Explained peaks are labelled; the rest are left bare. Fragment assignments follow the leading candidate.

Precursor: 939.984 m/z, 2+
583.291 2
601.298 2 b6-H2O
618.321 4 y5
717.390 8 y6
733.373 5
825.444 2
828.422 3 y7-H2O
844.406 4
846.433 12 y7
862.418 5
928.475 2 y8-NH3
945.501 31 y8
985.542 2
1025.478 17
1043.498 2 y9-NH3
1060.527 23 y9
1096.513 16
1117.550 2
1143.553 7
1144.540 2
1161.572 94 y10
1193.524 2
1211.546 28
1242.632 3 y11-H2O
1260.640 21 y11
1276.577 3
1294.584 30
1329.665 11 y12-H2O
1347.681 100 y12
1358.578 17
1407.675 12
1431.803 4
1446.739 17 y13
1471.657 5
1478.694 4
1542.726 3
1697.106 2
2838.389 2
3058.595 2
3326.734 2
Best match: ITSMVSVTDVEVTNDLR - secure, 99%
Mods: none; Molecular formula: C78H135N21O30S; Backbone bonds with an ion: 9 of 16; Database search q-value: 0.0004; Species: Clostridioides difficile; Measured neutral mass: 1877.953 Da; Order taken from the database: I1-M4, T13-R17

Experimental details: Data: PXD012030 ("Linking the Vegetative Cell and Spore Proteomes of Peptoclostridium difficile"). The sample was taken from Clostridioides difficile 630. Protease: trypsin.